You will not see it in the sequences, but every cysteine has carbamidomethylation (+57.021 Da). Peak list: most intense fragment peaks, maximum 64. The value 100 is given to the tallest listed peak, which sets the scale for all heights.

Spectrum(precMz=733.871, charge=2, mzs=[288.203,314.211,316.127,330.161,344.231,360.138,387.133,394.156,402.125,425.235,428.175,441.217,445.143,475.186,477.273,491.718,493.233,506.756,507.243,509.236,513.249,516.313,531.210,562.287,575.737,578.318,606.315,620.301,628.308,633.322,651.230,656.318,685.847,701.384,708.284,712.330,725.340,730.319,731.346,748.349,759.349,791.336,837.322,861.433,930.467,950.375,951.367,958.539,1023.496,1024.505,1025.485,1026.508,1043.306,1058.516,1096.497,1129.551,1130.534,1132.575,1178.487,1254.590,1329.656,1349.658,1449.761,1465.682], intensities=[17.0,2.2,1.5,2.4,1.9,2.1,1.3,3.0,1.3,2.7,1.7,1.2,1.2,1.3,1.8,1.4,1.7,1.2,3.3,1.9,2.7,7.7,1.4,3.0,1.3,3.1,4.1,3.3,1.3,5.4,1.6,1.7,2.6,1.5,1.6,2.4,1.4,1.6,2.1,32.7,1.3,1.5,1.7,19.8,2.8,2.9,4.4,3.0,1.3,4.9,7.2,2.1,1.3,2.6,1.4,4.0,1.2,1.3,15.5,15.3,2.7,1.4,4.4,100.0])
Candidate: VITEYLN[Deamidated]AQESAK
ID confidence: 0.99
PTMs: deamidation on N7; Molecular formula: C64H103N15O24; Monoisotopic mass: 1465.7300 Da; Share of listed intensity explained: 29%; Bonds covered: 7 of 12; From protein: Staphylococcal nuclease domain-containing protein 1 (SND1, Q7KZF4); Protein's organism: Homo sapiens; Residues whose order the peaks leave open: V1-I2, Q9-K13
Marked peaks:
y5 562.287
y6 633.322
y7 748.349
y8 861.433
y9 1024.505
y11 1254.590
b3 314.211
b5 606.315
y12-H2O 1349.658
b6-H2O 701.384
a5 578.318
int. ITEY 507.243

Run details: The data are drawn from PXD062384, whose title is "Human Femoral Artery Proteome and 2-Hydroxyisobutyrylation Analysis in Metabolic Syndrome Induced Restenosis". The sample is from Homo sapiens. The proteins had been digested by trypsin. Analysis was carried out on timsTOF Pro. Note that fragments of known charge are reported as if singly charged.